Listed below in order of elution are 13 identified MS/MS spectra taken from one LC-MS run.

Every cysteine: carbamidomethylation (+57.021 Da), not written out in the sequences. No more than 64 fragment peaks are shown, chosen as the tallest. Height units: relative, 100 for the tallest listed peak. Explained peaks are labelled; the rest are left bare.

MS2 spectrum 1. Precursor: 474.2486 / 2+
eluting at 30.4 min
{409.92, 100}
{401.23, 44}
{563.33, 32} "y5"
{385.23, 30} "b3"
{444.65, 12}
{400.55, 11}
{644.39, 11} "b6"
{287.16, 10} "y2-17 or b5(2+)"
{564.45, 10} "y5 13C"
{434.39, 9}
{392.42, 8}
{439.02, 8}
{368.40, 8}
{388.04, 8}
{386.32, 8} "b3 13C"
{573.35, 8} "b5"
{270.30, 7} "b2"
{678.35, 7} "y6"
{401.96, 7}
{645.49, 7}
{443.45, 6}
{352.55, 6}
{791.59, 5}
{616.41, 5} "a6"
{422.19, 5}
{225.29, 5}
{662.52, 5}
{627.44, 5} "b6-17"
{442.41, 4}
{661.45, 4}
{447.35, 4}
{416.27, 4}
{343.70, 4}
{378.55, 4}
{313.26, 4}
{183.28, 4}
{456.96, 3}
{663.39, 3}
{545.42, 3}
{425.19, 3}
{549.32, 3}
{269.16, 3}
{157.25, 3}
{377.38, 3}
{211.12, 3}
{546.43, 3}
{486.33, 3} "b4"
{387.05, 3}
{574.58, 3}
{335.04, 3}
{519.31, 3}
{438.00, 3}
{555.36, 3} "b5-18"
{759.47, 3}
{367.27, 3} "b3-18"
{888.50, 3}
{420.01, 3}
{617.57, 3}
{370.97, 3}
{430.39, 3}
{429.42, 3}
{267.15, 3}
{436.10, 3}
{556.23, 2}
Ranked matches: {"RLDTSARE": "confident, 99%"}

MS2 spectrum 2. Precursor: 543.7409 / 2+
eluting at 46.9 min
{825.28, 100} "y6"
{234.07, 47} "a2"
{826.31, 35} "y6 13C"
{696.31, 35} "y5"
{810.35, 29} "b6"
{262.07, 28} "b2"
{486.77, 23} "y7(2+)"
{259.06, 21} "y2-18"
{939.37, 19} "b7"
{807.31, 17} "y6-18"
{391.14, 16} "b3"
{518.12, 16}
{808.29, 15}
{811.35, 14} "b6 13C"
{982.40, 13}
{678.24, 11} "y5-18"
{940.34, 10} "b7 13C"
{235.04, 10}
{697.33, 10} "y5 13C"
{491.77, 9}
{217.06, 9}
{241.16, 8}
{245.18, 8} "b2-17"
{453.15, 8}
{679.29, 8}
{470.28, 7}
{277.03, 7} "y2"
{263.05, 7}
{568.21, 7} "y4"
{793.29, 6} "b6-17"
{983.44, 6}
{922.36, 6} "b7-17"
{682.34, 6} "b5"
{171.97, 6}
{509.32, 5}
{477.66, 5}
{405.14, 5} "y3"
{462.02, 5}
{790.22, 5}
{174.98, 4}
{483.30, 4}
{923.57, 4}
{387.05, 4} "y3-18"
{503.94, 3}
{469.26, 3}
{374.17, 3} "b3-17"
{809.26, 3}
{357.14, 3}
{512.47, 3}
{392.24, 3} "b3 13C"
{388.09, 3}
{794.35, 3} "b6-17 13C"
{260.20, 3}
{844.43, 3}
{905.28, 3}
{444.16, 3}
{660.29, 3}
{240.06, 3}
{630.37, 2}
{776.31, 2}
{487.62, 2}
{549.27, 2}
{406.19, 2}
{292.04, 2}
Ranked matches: {"NFEKYQEE": "confident, 99%"}

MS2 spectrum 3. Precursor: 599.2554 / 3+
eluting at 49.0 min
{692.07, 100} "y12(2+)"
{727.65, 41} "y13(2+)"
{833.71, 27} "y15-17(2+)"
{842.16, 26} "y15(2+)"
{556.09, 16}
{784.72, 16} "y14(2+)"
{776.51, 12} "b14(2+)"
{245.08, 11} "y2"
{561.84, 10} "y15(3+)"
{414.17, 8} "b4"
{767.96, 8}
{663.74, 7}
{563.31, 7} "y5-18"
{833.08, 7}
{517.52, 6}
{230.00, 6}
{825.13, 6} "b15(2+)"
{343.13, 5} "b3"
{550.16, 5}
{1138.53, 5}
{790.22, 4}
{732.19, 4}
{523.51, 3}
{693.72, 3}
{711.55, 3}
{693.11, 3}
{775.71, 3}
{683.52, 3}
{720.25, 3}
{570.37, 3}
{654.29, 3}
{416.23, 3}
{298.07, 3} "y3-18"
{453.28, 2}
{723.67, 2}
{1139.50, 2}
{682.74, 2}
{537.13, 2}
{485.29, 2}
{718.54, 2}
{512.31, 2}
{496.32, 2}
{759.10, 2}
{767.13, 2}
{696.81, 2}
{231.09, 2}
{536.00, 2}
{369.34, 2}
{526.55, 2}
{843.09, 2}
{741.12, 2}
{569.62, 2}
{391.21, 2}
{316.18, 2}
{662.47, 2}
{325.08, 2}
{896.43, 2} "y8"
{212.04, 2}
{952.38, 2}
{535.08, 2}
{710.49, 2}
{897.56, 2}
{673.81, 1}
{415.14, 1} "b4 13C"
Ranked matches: {"[Acetyl]-ADNAGEYHDAEKHAPE": "confident, 99%"}

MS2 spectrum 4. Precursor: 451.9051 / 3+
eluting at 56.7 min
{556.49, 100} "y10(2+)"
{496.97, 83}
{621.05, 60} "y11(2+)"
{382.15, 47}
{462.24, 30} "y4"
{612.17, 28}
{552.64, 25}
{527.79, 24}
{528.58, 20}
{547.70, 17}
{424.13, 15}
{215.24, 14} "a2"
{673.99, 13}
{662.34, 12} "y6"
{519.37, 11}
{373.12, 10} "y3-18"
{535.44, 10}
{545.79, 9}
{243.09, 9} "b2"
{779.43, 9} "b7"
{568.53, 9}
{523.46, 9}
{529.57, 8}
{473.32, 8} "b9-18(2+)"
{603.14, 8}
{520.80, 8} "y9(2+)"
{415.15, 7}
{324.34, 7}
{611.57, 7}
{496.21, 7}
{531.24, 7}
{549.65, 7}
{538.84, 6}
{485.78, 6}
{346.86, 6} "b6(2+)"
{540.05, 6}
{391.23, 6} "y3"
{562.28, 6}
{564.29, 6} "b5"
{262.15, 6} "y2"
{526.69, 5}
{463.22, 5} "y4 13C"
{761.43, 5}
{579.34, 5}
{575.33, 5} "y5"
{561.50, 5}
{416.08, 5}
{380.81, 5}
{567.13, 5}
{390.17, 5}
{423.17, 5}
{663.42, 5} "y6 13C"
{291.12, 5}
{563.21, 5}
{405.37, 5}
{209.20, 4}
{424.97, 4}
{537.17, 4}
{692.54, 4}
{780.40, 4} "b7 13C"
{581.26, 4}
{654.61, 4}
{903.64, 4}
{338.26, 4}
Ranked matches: {"IEAHLQSIAEKD": "confident, 99%"}

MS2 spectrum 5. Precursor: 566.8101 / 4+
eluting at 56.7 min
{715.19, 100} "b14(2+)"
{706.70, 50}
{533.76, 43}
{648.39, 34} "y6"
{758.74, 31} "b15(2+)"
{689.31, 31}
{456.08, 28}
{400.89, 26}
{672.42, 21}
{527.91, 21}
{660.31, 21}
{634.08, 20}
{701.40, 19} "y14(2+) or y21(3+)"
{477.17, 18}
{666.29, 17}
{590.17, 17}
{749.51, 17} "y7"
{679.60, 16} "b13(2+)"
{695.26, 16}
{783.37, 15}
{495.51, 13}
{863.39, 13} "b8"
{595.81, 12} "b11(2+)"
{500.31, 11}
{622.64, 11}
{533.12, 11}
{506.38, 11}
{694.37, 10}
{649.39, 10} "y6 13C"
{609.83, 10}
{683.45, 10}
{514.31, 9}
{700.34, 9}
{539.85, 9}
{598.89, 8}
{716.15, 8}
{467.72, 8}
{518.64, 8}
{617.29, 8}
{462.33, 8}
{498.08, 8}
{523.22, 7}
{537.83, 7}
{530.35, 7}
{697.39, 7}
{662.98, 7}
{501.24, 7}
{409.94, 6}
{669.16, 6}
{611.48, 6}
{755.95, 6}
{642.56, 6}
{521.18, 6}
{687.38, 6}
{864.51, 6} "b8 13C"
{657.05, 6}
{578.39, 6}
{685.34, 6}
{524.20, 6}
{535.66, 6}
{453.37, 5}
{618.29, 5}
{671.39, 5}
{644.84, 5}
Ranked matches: {"YSLAGKKDVKVPAASTDGKSIE": "confident, 99%"}

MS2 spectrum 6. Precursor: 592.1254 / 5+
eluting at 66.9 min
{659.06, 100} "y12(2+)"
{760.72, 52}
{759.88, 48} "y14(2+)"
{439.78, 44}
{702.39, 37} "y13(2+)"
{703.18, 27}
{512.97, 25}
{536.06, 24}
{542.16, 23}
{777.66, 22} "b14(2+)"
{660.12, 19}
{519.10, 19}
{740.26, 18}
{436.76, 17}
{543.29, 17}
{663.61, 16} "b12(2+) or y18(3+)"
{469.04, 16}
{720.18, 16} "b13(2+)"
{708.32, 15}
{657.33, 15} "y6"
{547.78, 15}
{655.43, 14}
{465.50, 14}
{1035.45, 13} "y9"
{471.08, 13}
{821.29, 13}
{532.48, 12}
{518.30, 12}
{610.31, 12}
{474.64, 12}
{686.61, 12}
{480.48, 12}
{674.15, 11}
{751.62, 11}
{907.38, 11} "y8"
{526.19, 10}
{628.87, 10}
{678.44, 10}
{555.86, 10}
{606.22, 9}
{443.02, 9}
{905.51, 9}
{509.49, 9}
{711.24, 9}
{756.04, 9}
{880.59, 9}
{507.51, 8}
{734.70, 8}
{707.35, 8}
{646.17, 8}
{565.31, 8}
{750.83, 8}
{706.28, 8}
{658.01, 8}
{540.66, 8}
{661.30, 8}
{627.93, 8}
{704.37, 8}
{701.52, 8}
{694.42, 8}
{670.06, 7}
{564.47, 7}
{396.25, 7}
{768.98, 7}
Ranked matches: {"KTTPGEKKVLQDLDSPALKSYNPKAVE": "probable, 90%"}

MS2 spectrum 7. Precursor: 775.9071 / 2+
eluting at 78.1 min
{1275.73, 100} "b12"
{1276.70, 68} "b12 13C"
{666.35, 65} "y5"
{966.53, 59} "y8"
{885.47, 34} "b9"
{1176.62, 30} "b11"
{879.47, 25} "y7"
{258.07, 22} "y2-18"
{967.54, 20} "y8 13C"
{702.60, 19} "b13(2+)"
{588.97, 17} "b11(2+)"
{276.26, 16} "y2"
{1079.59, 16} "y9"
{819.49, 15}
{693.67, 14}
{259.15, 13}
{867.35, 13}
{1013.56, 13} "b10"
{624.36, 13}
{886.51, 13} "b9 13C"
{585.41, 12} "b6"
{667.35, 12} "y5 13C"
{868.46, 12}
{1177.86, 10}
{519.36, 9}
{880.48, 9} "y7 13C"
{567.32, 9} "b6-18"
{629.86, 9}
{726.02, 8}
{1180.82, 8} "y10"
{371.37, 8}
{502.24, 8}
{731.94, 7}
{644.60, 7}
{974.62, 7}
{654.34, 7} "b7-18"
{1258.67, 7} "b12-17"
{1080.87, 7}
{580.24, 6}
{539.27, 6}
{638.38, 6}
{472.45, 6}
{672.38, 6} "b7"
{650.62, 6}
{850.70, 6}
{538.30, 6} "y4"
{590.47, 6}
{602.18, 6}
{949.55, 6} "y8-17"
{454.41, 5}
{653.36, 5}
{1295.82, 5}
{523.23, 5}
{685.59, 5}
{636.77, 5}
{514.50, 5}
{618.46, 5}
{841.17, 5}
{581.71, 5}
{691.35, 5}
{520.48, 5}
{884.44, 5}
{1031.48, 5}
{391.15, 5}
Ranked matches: {"LAADTLSNVKYVQE": "confident, 99%"}

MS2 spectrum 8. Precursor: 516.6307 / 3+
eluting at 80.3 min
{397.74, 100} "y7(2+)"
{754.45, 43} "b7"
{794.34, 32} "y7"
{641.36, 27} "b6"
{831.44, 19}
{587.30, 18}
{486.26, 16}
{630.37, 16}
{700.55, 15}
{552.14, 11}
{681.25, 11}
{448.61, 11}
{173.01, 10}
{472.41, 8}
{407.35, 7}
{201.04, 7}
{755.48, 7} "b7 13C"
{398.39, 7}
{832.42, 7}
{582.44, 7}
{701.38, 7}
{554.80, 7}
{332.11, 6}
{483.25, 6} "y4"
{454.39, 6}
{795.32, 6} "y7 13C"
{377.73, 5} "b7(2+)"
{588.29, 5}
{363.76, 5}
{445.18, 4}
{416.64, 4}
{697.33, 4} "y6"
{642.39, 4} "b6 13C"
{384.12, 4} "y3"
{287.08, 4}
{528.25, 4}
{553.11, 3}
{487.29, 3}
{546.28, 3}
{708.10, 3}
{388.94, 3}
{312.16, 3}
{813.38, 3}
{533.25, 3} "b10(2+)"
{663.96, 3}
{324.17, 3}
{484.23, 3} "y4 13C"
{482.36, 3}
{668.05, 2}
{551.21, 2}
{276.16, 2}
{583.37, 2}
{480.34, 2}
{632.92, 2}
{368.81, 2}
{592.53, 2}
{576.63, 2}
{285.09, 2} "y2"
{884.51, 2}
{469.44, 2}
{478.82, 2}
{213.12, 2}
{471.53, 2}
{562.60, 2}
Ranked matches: {"KQIVTALPDVVVHE": "confident, 99%"}

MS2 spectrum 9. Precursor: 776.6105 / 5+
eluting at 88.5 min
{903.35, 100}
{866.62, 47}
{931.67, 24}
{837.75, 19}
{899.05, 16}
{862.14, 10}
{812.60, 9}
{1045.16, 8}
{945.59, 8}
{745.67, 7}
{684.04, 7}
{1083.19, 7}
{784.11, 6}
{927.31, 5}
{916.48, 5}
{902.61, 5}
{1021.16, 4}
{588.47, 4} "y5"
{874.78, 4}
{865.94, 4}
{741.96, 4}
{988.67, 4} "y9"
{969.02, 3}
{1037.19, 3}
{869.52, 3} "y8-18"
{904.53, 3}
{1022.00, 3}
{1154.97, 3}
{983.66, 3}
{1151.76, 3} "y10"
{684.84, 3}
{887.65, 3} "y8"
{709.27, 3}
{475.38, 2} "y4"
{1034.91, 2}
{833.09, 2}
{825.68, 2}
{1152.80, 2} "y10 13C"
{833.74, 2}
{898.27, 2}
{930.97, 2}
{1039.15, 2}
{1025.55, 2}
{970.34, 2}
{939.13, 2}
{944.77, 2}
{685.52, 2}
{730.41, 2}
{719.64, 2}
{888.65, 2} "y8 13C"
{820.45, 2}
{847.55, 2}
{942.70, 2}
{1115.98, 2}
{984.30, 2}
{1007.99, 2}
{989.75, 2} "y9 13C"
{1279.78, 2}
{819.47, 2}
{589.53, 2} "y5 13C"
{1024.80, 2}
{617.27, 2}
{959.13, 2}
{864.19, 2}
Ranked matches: {"SAIFDTLANNPDARTKDLGGKSNNVQYTDAIISKLK": "probable, 90%"}

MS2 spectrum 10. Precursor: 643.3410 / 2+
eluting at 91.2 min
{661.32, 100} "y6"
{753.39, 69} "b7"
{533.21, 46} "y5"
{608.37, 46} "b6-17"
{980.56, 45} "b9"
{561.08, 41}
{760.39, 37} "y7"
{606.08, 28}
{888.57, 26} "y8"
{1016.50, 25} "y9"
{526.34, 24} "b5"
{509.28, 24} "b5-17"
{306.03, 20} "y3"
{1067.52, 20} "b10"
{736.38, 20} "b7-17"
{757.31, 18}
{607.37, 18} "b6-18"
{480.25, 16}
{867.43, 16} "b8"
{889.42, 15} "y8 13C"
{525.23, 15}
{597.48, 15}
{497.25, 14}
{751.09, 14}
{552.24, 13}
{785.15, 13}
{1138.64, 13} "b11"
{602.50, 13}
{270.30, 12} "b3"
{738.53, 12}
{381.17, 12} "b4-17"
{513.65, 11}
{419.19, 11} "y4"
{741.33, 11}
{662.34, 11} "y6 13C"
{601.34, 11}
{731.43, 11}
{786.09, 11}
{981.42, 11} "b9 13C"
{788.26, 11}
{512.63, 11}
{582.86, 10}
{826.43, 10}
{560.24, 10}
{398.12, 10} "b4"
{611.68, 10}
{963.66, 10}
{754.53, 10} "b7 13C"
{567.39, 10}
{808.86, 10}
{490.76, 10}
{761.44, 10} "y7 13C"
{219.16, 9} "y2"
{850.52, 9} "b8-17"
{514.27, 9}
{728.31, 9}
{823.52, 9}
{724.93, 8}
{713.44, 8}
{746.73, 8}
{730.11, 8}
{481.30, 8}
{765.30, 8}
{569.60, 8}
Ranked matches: {"GLVQQVQNLSAE": "confident, 99%"}

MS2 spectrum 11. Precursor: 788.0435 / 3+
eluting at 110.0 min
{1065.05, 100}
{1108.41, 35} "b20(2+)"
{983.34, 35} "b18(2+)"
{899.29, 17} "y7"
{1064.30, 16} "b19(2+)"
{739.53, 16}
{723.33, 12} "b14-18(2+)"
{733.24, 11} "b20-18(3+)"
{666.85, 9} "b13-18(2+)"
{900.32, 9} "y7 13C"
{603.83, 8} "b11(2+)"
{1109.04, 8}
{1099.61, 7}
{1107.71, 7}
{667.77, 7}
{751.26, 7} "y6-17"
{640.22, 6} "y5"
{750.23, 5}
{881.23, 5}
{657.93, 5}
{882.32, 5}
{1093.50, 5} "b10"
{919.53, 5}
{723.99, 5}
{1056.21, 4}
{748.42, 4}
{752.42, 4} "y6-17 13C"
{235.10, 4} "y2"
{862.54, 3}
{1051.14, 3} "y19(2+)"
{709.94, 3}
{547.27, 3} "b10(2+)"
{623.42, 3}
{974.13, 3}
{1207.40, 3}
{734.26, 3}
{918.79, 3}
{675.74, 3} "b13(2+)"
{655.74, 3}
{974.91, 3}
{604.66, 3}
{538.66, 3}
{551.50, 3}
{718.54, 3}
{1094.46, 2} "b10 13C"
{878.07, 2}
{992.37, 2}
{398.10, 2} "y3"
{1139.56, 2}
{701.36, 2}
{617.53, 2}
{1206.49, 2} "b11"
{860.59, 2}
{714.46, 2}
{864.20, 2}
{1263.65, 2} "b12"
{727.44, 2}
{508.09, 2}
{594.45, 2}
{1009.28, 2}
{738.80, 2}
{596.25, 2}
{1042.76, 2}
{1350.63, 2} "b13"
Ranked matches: {"NFTSRAVMDALGSIMQNKYSE": "confident, 99%"}

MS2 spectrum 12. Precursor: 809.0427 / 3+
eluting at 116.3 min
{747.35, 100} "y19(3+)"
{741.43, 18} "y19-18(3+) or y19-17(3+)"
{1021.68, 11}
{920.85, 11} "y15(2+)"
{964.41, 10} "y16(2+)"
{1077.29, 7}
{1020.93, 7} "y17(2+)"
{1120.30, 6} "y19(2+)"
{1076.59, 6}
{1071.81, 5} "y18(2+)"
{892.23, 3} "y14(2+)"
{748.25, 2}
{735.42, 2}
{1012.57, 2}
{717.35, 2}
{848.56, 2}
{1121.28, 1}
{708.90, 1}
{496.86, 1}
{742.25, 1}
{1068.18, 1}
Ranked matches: {"ADPTNSGSFDYYDFVQRIMAK": "probable, 90%"}

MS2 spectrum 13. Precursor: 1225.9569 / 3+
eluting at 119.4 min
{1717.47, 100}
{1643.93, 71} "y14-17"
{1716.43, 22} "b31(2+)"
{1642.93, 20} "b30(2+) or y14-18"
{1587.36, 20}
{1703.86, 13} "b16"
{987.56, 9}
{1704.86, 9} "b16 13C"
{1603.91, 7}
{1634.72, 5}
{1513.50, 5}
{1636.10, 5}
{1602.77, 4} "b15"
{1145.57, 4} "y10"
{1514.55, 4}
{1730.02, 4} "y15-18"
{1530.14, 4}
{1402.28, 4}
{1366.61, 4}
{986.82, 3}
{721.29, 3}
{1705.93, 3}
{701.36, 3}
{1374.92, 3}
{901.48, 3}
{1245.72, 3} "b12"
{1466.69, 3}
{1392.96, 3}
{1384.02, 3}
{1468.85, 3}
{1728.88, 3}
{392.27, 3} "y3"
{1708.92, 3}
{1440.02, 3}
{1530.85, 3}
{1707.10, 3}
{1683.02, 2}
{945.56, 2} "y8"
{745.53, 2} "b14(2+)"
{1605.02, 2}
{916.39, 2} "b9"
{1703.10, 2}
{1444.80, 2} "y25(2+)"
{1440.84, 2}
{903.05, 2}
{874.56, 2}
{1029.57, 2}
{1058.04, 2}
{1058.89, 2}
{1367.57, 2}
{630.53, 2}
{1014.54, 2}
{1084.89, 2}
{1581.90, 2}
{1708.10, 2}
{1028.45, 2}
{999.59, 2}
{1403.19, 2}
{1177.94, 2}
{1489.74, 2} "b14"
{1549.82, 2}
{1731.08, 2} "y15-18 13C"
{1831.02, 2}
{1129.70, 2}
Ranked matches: {"TSFAPNAVKTLDEDITPQSSNWQTVAKQIIFPE": "probable, 90%"}

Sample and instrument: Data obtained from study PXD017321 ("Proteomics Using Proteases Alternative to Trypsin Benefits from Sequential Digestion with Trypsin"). Species sampled: Schizosaccharomyces pombe OY26. Sample conditions: strain: oy26; material: whole cell lysate; extract: in-gel digest with GluC. Protease used: Glu-C. Setup: LTQ Orbitrap Elite, CID. The fragment scans are low resolution (about ±0.5 m/z).